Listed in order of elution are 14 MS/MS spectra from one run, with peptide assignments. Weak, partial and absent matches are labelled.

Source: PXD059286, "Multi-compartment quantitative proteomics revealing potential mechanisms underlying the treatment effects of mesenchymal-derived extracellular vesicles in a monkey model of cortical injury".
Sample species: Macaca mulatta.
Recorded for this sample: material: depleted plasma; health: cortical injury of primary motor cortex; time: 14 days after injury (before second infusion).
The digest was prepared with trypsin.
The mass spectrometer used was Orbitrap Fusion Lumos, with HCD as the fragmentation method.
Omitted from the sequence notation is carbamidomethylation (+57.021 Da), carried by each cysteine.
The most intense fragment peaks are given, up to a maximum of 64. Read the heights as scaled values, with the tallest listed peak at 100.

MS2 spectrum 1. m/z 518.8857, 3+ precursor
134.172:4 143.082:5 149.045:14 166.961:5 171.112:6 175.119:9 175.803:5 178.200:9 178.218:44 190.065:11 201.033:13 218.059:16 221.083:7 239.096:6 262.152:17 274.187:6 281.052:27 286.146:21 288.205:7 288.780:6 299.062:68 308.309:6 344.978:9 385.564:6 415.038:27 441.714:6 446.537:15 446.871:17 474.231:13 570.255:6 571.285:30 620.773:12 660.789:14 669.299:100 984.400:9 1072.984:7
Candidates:
- GCPTEEGCGERFR (confidence 90%)
Monoisotopic mass: 1553.6351 Da; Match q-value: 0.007; Measured neutral mass: 1553.635 Da
Interpreted peaks: y1 at 175.119, y10(2+) at 620.773, y11(2+) at 669.299, y11(3+) at 446.537, b2 at 218.059, y11-NH3(2+) at 660.789, a2 at 190.065, y11(3+) isotope at 446.871

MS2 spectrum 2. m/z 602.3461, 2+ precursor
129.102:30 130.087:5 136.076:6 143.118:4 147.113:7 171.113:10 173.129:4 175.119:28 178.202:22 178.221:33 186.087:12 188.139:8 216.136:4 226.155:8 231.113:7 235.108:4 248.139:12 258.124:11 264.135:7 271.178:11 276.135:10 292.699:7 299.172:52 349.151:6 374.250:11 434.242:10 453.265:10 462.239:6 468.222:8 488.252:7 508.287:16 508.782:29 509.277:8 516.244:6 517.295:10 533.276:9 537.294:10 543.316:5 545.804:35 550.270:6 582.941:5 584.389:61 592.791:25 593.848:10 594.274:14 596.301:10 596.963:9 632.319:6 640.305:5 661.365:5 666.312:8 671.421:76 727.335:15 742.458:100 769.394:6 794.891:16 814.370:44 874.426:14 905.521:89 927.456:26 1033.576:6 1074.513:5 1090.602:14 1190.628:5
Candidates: unassigned
Measured neutral mass: 1202.678 Da

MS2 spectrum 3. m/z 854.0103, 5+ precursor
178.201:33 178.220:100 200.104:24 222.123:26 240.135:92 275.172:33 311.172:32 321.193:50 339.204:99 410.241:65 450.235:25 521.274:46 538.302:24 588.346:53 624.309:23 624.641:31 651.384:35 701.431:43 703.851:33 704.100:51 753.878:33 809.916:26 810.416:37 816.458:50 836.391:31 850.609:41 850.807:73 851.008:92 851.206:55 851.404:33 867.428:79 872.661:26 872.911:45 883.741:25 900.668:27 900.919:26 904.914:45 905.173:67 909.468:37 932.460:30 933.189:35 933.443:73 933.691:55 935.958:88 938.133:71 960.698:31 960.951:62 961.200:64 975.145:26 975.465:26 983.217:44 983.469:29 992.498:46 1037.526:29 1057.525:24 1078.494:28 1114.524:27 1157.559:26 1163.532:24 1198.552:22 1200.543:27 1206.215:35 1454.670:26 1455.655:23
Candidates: unassigned
Measured neutral mass: 4265.015 Da

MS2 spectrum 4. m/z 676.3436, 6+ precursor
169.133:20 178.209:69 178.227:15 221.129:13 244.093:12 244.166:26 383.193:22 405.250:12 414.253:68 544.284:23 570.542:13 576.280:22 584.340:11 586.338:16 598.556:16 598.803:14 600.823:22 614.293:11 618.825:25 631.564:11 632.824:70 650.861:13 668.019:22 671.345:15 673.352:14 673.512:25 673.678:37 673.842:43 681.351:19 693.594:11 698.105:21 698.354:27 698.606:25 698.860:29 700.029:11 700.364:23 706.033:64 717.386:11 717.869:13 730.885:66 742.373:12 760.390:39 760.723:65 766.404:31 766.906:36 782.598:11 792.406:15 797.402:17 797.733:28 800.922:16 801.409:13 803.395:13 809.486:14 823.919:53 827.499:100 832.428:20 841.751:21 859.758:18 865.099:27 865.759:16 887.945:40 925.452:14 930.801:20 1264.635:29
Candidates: no confident match
Measured neutral mass: 4052.018 Da

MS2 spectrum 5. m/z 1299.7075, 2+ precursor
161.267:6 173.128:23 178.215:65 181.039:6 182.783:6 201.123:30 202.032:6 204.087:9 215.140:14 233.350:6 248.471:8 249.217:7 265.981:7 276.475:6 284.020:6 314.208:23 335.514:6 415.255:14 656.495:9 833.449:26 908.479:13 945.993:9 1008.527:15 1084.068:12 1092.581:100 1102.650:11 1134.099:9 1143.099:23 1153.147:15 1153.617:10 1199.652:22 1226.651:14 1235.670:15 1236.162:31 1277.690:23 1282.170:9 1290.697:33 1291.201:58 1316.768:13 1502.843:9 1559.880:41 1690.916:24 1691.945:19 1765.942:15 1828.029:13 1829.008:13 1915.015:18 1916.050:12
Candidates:
- TVLTPATSHMGSVTIRIPANKEFK (confidence 99%)
Monoisotopic mass: 2597.3999 Da; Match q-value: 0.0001; Measured neutral mass: 2597.400 Da
Interpreted peaks: y7 at 833.449, y9 at 1102.650, y11 at 1316.768, y13 at 1502.843, y14 at 1559.880, y15 at 1690.916, y17 at 1915.015, y18(2+) at 1008.527, y20(2+) at 1092.581, y21(2+) at 1143.099, y22(2+) at 1199.652, b2 at 201.123, b3 at 314.208, b4 at 415.255, b9 at 908.479, b17 at 1765.942, b23(2+) at 1226.651, y20-NH3(2+) at 1084.068, y21-H2O(2+) at 1134.099, b19-H2O at 1916.050, a2 at 173.128, p-H2O(2+) at 1290.697, p-NH3(2+) at 1291.201, LT internal at 215.140

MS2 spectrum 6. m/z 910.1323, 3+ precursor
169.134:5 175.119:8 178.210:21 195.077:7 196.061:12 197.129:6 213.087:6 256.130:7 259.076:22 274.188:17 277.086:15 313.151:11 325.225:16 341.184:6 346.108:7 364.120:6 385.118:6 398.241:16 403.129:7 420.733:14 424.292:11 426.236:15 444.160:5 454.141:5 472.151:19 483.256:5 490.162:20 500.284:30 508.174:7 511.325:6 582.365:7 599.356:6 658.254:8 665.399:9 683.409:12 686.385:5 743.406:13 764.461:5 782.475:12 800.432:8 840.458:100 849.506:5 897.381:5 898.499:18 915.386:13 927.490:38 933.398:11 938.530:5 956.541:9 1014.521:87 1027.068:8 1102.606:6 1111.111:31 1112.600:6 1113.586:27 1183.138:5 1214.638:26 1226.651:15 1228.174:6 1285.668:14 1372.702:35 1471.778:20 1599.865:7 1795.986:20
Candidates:
- EM[Oxidation]SGSPASGIPVKVSATVSSPGSVPEVR (confidence 99%)
Monoisotopic mass: 2727.3749 Da; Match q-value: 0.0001; Measured neutral mass: 2727.375 Da
Interpreted peaks: y1 at 175.119, y2 at 274.188, y4 at 500.284, y5 at 599.356, y6 at 686.385, y7 at 743.406, y8 at 840.458, y8(2+) at 420.733, y9 at 927.490, y10 at 1014.521, y11 at 1113.586, y12 at 1214.638, y13 at 1285.668, y14 at 1372.702, y15 at 1471.778, y16 at 1599.865, y16(2+) at 800.432, y18 at 1795.986, y18(2+) at 898.499, y21(2+) at 1027.068, y23(2+) at 1111.111, y25(2+) at 1183.138, y26(2+) at 1226.651, b2 at 277.086, b3 at 364.120, b5 at 508.174, b10 at 933.398, y4-NH3 at 483.256, y23-NH3(2+) at 1102.606, b2-CH4SO at 213.087, b2-H2O at 259.076, b3-H2O at 346.108, b4-H2O at 403.129, b5-H2O at 490.162, b7-H2O at 658.254, b10-H2O at 915.386, PV-CO internal at 169.134, PV internal at 197.129, SPA internal at 256.130, GSPA internal at 313.151, PVK internal at 325.225, PGSV internal at 341.184, PVKV internal at 424.292, PASGI internal at 426.236, PVKVS internal at 511.325, PVKVSA internal at 582.365

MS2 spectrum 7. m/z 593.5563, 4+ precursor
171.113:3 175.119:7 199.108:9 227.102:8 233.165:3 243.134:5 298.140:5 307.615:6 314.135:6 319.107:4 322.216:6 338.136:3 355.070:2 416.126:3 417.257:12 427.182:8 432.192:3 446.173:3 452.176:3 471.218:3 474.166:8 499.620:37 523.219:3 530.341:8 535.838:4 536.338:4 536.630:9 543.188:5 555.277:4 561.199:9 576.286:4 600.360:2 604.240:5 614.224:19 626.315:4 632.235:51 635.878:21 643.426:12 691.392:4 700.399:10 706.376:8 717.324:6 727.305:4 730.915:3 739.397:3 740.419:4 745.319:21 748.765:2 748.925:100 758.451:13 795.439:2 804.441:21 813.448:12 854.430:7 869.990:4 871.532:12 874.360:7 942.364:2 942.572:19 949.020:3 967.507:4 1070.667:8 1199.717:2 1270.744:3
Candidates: not identified
Measured neutral mass: 2370.196 Da

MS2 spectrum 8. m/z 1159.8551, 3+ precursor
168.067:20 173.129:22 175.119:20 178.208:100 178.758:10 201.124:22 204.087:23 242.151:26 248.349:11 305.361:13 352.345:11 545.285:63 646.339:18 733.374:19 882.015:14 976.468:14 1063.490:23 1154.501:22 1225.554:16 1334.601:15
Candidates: unknown
Measured neutral mass: 3476.543 Da

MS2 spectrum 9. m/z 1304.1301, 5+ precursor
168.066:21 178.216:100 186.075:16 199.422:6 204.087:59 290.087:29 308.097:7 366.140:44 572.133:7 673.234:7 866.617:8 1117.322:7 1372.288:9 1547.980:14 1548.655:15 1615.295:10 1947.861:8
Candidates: no reliable match
Measured neutral mass: 6515.614 Da

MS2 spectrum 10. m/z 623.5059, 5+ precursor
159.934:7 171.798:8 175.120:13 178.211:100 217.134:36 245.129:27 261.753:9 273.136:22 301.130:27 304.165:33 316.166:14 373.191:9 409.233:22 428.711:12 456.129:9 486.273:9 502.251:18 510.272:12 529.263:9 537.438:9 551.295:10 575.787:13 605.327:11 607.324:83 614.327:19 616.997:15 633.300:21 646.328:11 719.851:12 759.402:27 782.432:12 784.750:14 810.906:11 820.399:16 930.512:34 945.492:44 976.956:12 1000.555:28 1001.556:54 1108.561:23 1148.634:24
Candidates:
- HRHPDAAAFFDTASTGKTFPGFFPSTFR (confidence 90%)
Monoisotopic mass: 3112.4944 Da; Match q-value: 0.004; Measured neutral mass: 3112.493 Da
Interpreted peaks: y1 at 175.120, y4 at 510.272, y5 at 607.324, y5(2+) at 304.165, b8(2+) at 428.711, b9(2+) at 502.251, b10(2+) at 575.787, b11(2+) at 633.300

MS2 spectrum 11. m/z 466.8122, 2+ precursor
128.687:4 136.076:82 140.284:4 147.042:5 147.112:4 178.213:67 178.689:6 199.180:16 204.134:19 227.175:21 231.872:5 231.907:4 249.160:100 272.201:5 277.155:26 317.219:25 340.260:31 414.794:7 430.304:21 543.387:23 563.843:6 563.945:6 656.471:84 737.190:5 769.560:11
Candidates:
- YIILLLGK (confidence 98%)
Monoisotopic mass: 931.6106 Da; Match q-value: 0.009; Species: Macaca mulatta; Measured neutral mass: 931.610 Da
Interpreted peaks: y1 at 147.112, y2 at 204.134, y3 at 317.219, y4 at 430.304, y5 at 543.387, y5(2+) at 272.201, y6 at 656.471, y7 at 769.560, b2 at 277.155, a2 at 249.160, II-CO internal at 199.180, II internal at 227.175, IIL internal at 340.260, immonium Y at 136.076

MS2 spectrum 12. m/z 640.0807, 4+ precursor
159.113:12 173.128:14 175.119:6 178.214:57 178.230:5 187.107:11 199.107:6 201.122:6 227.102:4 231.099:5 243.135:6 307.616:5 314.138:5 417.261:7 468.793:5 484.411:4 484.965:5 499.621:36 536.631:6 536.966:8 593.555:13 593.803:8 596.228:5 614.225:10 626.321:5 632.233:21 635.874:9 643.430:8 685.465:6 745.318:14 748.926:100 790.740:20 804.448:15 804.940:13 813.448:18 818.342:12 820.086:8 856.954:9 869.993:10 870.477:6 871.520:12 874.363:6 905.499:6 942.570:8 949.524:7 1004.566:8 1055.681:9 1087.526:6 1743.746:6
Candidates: unidentified
Measured neutral mass: 2556.294 Da

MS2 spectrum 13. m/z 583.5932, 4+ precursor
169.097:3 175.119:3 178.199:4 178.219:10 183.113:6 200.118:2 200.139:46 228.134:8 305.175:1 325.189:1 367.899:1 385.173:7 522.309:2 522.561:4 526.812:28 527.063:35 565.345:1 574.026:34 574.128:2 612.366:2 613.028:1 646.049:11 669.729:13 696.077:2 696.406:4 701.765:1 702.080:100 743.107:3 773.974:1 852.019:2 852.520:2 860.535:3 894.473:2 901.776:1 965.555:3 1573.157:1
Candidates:
- NLPATDPLQRELLALIRLER (confidence 85%)
Monoisotopic mass: 2330.3434 Da; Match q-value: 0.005; Species: Macaca mulatta; Measured neutral mass: 2330.344 Da
Interpreted peaks: y1 at 175.119, y14(2+) at 860.535, y14(3+) at 574.026, y15(3+) at 612.366, y16(3+) at 646.049, y17(3+) at 669.729, y18(3+) at 702.080, y18(4+) at 526.812, b2 at 228.134, b3 at 325.189, y14-NH3(2+) at 852.019, a2 at 200.139, PA internal at 169.097, PATD internal at 385.173, y18(4+) isotope at 527.063, y14-NH3(2+) isotope at 852.520

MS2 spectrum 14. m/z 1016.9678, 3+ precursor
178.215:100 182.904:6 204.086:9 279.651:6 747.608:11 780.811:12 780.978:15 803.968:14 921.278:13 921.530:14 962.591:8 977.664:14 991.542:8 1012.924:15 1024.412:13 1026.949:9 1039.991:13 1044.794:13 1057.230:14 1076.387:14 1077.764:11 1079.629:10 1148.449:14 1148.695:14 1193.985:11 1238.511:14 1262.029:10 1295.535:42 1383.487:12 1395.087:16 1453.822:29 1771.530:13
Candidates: unassigned
Measured neutral mass: 3047.882 Da